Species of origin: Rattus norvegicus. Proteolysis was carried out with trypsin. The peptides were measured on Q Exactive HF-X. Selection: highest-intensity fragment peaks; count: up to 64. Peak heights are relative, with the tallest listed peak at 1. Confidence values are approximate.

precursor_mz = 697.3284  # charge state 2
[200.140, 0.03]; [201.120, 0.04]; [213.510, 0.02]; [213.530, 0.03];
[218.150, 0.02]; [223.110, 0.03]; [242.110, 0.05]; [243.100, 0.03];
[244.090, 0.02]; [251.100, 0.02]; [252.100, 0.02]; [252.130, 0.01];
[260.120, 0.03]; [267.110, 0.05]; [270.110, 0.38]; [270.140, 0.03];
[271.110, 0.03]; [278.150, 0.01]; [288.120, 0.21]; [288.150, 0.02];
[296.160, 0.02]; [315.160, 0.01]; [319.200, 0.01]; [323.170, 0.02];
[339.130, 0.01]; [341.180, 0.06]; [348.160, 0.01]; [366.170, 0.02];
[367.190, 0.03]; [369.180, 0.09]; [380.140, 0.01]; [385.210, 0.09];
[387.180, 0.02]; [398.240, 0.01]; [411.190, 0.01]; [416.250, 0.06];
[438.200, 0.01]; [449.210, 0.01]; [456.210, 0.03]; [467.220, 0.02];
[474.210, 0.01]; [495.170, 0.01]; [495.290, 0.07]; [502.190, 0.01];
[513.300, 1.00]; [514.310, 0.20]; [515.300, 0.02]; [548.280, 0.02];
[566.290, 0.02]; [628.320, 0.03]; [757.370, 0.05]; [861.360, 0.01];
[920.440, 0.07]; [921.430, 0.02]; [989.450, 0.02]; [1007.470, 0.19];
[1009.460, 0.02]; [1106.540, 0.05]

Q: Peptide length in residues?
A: Peptide length = 13 residues.

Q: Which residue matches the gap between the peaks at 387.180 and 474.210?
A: Spacing 87.030 -> serine (S), residue mass 87.032.

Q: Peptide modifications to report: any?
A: Nope.

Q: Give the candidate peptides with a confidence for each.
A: DATVSYEDPPTAK
How sure: 99%

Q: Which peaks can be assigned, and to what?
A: 200.140 y2-H2O, 201.120 y2-NH3, 218.150 y2, 260.120 a3, 270.110 b3-H2O, 278.150 internal PPT-H2O, 288.120 b3, 296.160 internal PPT, 319.200 y3, 369.180 b4-H2O, 387.180 b4, 398.240 y4-H2O, 411.190 internal DPPT, 416.250 y4, 456.210 b5-H2O, 474.210 b5, 495.170 internal SYED, 495.290 y5-H2O, 513.300 y5, 628.320 y6, 757.370 y7, 920.440 y8, 989.450 y9-H2O, 1007.470 y9, 1106.540 y10

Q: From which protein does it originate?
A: EWS RNA-binding protein 1 (Ewsr1, A0A140UHY3), residues 418 to 430.

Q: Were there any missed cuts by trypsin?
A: Missed cleavages: none.